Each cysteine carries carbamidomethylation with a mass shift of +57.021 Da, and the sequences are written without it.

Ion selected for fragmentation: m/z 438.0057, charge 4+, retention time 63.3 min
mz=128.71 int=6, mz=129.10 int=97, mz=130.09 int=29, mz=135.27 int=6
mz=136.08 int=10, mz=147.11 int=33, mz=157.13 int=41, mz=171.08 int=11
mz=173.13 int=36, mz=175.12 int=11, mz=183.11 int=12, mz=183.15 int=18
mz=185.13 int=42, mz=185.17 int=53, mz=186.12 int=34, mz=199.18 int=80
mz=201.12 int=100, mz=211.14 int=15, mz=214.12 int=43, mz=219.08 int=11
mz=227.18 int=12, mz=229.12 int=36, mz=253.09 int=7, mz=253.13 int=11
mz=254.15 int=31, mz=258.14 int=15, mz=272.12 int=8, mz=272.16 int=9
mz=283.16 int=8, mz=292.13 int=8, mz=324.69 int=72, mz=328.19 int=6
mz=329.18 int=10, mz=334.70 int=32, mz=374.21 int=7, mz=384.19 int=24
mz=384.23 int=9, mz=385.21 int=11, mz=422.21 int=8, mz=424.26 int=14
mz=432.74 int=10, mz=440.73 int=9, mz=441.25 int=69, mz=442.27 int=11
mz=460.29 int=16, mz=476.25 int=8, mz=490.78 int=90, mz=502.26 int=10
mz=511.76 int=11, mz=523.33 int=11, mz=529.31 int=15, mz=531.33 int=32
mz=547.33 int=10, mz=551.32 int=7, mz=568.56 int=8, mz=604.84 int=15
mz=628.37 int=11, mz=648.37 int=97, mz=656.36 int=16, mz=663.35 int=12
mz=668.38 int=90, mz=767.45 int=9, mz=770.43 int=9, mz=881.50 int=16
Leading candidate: LASLGVDLVNVHAAGGKK [0.99]
Modifications: none | Chemical formula: C77H133N23O23 | Calculated monoisotopic mass: 1747.9945 Da | Intensity explained: 49% | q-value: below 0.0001 | From protein: Orotidine 5'-phosphate decarboxylase (pyrF, P25971) | Measured neutral mass: 1747.994 Da | Order taken from the database: L1-A2, L4-G5, A14-K17
Annotation: y1-H2O = 129.10, y1-NH3 = 130.09, y1 = 147.11, a2 = 157.13, b2 = 185.13, b3-H2O = 254.15, int. SLG = 258.14, int. GVD = 272.12, b3 = 272.16, int. VDL = 328.19, int. ASLG = 329.18, y7++ = 334.70, y8++ = 384.23, int. NVHA = 422.21, b5-H2O = 424.26, y9-NH3++ = 432.74, y9++ = 441.25, b5 = 442.27, y5 = 460.29, y10++ = 490.78, b6-H2O = 523.33, y6 = 531.33, y11++ = 547.33, y12++ = 604.84, a7 = 628.37, b7 = 656.36, y7 = 668.38, y8 = 767.45, y9 = 881.50

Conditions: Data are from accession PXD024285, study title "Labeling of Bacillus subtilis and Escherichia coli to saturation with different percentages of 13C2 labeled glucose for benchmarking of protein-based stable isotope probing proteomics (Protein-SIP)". The study covers Escherichia coli and Bacillus subtilis subsp. subtilis 6051-HGW. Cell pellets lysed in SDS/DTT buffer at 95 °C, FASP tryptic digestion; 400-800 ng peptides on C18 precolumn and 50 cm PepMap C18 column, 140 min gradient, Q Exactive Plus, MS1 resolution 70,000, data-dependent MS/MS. Digested with trypsin. These are HCD spectra acquired on Q Exactive Plus.